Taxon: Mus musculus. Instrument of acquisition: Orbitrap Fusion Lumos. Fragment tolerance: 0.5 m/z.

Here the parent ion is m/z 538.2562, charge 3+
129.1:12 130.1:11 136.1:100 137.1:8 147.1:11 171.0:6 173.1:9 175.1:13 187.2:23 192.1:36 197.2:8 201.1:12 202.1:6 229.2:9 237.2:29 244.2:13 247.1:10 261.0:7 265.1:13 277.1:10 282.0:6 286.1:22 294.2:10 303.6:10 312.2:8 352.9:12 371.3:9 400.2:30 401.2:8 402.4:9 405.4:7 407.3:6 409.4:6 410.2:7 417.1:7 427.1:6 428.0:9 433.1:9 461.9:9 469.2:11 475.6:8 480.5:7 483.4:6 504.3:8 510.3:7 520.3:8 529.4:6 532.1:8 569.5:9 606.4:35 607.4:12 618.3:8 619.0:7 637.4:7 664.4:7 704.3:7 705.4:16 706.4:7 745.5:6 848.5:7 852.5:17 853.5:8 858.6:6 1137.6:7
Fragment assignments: 175.1: y1 +R, 400.2: y3 +PQ, 704.3: y5 +HS[Phospho], 352.9: y5++, 402.4: y6++ +V, 475.6: y7++ +F, 618.3: y10++ +GDI, 265.1: b2 +YT, 286.1: y2-NH3, 469.2: y4-H3PO4, 606.4: y5-H3PO4, 705.4: y6-H3PO4, 852.5: y7-H3PO4, 483.4: y8-H3PO4++, 1137.6: y10-H3PO4, 569.5: y10-H3PO4++, 247.1: b2-H2O, 237.2: a2, 136.1: imm. Y, 401.2: y3 iso1, 706.4: y6-H3PO4 iso1, 853.5: y7-H3PO4 iso1
Interpretation: YTIGDIFVHS[Phospho]PQR (confident)
Monoisotopic mass: 1611.7447 Da
Mass error: +1.3 ppm
Intensity explained: 50%
Precursor neutral mass: 1611.747 Da